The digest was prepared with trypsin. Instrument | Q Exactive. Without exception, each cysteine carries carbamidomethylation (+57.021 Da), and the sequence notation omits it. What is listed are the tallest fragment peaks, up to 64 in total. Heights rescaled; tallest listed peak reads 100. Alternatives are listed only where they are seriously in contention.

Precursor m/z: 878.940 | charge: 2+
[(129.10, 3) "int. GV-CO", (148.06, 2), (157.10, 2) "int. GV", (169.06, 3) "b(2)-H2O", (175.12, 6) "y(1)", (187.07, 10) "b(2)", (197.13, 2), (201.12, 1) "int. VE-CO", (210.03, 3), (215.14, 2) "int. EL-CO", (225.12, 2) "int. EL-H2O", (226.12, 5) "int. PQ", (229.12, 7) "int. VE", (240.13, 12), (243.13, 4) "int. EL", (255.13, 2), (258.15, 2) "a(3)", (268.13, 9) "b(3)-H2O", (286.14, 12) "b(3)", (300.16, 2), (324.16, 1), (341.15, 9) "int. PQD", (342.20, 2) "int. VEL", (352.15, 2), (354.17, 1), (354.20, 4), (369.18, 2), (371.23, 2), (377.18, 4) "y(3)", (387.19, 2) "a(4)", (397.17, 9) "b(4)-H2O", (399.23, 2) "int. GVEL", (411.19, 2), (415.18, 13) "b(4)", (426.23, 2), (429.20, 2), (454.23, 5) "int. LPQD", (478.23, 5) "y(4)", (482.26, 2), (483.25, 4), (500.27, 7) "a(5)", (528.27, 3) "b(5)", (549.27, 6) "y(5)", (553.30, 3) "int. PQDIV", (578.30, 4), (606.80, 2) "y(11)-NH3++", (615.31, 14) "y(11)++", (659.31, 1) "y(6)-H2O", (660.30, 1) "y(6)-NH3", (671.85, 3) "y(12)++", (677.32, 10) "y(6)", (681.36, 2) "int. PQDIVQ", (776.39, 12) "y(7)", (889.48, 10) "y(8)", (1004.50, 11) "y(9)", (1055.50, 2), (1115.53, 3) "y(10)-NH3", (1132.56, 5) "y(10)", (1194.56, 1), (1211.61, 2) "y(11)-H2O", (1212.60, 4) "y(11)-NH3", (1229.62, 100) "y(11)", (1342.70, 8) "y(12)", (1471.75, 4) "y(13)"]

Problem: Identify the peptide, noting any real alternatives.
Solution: {"EGVELPQDIVQATSDR": "99%"}

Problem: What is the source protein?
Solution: Phosphoribosylaminoimidazole-succinocarboxamide synthase (FUG_LOCUS392028, A0A2H3GG72, Gibberella zeae), residues 271 to 286.

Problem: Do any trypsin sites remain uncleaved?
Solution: There are none.

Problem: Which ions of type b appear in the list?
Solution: b2, b3, b4 and b5.